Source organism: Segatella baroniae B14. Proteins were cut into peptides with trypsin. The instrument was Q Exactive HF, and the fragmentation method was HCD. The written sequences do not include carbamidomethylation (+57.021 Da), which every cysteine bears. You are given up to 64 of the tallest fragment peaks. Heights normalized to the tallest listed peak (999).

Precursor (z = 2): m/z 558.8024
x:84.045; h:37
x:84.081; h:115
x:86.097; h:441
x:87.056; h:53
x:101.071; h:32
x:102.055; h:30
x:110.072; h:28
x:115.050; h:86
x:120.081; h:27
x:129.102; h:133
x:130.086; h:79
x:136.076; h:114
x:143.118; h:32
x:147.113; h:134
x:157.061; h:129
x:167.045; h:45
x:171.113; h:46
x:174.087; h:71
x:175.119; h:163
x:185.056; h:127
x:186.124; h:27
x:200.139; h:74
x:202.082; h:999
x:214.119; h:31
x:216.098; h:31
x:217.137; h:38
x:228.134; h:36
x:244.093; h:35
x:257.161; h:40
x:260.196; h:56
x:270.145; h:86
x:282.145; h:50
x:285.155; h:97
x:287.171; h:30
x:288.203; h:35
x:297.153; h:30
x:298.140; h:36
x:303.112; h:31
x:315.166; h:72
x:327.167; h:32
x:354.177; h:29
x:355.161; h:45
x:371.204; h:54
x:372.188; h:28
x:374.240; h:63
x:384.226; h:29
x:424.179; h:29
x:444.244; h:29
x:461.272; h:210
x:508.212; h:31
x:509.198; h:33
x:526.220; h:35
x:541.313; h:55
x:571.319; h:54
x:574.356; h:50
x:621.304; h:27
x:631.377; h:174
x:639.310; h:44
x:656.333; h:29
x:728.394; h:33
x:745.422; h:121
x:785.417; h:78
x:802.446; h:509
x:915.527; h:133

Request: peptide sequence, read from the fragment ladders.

The precursor sits at m/z 558.8024 with charge 2+, so the neutral mass is 1115.590 Da.

y ladder, starting at 19.018 for water plus a proton, read from the C-terminus:
y1 147.113: +128.095 = K
y2 260.196: +113.083 = L/I
y3 374.240: +114.044 = N
y4 461.272: +87.032 = S
y5 574.356: +113.084 = L/I
y6 631.377: +57.021 = G
y7 745.422: +114.045 = N
y8 802.446: +57.024 = G
y9 915.527: +113.081 = L/I
Subtracting the last y ion from MH+: 201.07 = possibly N + S

Stepping through the b ions from the N-terminus, beginning from a proton (1.007):
b2 202.082: +201.075 = possibly N + S
b3 315.166: +113.084 = L/I
b4 372.188: +57.022 = G
b 656.333: +284.145 = possibly F + H, or Q + R

From these steps alone: (201.075 Da)LGNGLSNLK. Read L as L or I.

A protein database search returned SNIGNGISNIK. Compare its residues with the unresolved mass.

201.075: SN, 201.075 by calculation
Its calculated mass is 1115.593 Da, and the precursor gives 1115.590.

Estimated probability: 99%
Fragment matches: Imm-K-NH3 (84.081), Imm-L/I (86.097), Imm-N (87.056), y1-H2O (129.102), y1-NH3 (130.086), int(IG-CO) (143.118), y1 (147.113), int(IG) (171.113), a2 (174.087), b2-NH3 (185.056), int(NI-CO) (200.139), b2 (202.082), int(NI) (228.134), y2 (260.196), int(NIG) (285.155), a3 (287.171), b3-H2O (297.153), b3-NH3 (298.140), b3 (315.166), b4-H2O (354.177), b4-NH3 (355.161), b4 (372.188), y3 (374.240), y4-NH3 (444.244), y4 (461.272), b6-NH3 (526.220), y5 (574.356), y6 (631.377), b7-NH3 (639.310), b7 (656.333), y7-NH3 (728.394), y7 (745.422), y8-NH3 (785.417), y8 (802.446), y9 (915.527)